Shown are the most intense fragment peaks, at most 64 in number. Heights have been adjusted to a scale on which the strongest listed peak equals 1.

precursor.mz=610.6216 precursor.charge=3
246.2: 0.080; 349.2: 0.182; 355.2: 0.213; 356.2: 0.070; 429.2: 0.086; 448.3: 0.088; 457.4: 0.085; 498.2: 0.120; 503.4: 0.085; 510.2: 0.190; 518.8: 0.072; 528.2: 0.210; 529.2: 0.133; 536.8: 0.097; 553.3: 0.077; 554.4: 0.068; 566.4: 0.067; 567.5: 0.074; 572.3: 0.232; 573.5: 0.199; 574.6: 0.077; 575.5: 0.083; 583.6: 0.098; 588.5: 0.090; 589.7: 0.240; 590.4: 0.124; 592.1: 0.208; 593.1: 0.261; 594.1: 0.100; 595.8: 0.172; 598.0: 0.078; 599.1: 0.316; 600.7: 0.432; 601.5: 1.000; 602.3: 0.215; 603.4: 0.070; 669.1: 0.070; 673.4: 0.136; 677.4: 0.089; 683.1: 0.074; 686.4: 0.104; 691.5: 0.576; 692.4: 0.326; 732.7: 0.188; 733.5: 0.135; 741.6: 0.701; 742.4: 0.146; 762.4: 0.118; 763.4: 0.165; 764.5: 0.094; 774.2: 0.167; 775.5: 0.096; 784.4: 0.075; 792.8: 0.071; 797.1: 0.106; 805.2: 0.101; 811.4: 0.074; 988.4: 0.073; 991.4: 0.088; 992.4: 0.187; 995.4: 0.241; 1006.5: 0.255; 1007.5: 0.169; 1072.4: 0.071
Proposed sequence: [Carbamidomethyl]-YQVSIHETENPNDAR [85%]
Molecular formula: C76H116N24O29
Theoretical neutral mass: 1828.8340 Da
Share of listed intensity explained: 21%
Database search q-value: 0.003
From protein: Sodium/potassium-transporting ATPase alpha chain (B3F730)
Protein positions: 132-146
Protein's organism: Magallana gigas
Peak assignments:
246.2 → y2+
349.2 → b2+
448.3 → b3+
572.3 → y5+
592.1 → y10++
686.4 → y6+
691.5 → y12++
741.6 → y13++
792.8 → b13++

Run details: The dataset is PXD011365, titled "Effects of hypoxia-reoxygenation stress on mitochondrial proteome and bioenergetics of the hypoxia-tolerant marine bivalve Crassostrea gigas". Sample origin: Magallana gigas. Experimental condition: material: gill mitochondria; extract: phosphoprotein-enriched mitochondrial proteins. The digestion used trypsin. Precursor fragmentation: CID. Fragment masses are of low resolution, good to about 0.5 m/z.